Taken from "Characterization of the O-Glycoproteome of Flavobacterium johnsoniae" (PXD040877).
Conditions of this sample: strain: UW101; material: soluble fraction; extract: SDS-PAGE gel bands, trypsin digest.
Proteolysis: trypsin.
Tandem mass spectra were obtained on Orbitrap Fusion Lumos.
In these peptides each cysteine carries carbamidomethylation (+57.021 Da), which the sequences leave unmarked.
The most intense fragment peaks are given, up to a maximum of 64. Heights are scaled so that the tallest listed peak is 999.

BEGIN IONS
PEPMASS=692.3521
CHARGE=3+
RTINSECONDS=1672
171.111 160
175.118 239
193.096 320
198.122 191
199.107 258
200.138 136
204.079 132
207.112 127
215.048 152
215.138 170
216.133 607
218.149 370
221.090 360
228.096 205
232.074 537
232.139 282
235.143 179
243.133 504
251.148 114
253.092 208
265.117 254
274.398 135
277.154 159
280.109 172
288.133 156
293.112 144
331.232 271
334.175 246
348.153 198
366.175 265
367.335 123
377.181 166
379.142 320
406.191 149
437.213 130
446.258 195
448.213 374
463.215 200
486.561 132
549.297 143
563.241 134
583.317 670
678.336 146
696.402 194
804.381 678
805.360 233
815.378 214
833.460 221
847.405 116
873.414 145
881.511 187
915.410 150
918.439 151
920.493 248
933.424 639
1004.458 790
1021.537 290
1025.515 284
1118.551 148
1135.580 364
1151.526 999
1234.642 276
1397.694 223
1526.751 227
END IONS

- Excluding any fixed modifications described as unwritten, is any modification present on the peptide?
  No.

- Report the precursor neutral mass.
  Multiplying (m/z − 1.00728) by 3 gives a neutral mass of 2074.034 Da.

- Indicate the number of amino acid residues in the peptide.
  Number of residues: 18.

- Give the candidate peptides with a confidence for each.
  SKGYLEYVNTSHIHDLAK [99%]

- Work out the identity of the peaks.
  - 583.317: y5
- 216.133: b2
- 218.149: y2
- 1135.580: y10
- 1021.537: y9
- 1234.642: y11
- 331.232: y3
- 366.175: int IHD
- 199.107: b2-NH3
- 920.493: y8
- 334.175: int GYL
- 1526.751: y13
- 833.460: y7
- 463.215: int GYLE
- 446.258: y4
- 696.402: y6
- 198.122: b2-H2O
- 377.181: int YVN
- 1118.551: y10-NH3
- 678.336: b6
- 549.297: b5
- 200.138: y2-H2O
- 437.213: int HDLA
Looks chimeric with: ACFAELQDSEGR [z=2] - y1 175.118, b2 232.074, y2 232.139, b3 379.142, y4 448.213, y5 563.241, y7 804.381, y8 933.424, y9 1004.458, y10 1151.526